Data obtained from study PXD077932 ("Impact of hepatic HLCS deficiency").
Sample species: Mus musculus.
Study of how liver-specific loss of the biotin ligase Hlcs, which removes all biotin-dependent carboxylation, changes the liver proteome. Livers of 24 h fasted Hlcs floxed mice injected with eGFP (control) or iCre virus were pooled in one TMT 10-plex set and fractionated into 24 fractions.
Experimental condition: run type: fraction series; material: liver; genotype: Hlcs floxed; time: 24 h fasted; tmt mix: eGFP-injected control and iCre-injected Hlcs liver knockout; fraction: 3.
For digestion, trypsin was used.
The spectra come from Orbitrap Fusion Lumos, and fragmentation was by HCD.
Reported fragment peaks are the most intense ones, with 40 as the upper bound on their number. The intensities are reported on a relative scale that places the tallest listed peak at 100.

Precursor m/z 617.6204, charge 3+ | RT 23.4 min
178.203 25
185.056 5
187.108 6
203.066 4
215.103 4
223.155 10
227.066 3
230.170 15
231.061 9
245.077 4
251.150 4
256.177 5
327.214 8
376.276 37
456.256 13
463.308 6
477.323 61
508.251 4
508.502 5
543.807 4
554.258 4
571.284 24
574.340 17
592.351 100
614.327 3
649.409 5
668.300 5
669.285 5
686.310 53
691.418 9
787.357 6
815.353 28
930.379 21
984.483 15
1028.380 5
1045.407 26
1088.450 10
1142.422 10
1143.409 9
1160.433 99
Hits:
1) RVAEDDEDDDVDTK[+229.1629] - 0.99
Chemical formula: C71[13C]4H120N19[15N]O34
Calculated monoisotopic mass: 1849.8380 Da
Mass error: +0.7 ppm
Intensity explained: 86%
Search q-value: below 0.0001
Neutral mass: 1849.839 Da
Order taken from the database: R1-V2
Interpreted peaks: 187.108 int. DV-CO, 203.066 int. DD-CO, 215.103 int. DV, 227.066 int. ED-H2O, 230.170 whole tag, 231.061 int. DD, 245.077 int. ED, 256.177 b2+, 327.214 b3+, 376.276 y1+, 456.256 b4+, 477.323 y2+, 554.258 b5-NH3+, 571.284 b5+, 574.340 y3-H2O+, 592.351 y3+, 668.300 b6-H2O+, 669.285 b6-NH3+, 686.310 b6+, 691.418 y4+, 787.357 a7+, 815.353 b7+, 930.379 b8+, 1028.380 b9-NH3+, 1045.407 b9+, 1142.422 b10-H2O+, 1143.409 b10-NH3+, 1160.433 b10+